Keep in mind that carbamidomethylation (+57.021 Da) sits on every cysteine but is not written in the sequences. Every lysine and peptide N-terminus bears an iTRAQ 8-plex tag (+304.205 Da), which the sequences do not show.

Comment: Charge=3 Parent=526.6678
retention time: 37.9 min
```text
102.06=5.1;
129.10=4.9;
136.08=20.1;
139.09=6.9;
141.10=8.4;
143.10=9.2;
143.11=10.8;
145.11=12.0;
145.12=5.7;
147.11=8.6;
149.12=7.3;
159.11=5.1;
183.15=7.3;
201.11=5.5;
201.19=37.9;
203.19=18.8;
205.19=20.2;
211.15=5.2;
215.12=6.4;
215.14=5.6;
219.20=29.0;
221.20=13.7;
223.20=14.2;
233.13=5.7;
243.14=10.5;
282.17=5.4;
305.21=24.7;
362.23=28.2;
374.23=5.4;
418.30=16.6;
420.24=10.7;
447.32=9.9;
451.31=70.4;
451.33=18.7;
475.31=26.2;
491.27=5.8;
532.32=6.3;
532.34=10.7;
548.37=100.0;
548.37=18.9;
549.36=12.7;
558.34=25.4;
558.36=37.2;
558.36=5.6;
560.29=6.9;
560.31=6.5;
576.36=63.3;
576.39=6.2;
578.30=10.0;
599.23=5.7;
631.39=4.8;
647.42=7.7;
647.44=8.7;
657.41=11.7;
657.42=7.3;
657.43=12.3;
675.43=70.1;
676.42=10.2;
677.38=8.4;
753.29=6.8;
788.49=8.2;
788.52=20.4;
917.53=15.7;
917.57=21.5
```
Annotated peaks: 362.23 b1 | 447.32 a2 | 451.31 y1 | 475.31 b2 | 548.37 y2 | 558.36 b3-H2O | 576.36 b3 | 657.43 b4-H2O | 675.43 b4 | 788.52 b5 | 917.57 b6
Candidate: GLTVLELPK
Conf.: secure, 99%
Other candidates: none close
Theoretical neutral mass: 1577.0014 Da; Backbone bonds with an ion: 8 of 8; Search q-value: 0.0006; From protein: Nucleoporin 88 (NUP88, A0ABI7YIK0); Residues whose order the peaks leave open: none

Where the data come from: The material is from Felis catus. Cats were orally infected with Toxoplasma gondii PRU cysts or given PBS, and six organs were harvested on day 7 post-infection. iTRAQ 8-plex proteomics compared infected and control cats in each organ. Recorded for this sample: time: 7 days post-infection. Proteolysis: trypsin. The measurements were made on TripleTOF 5600.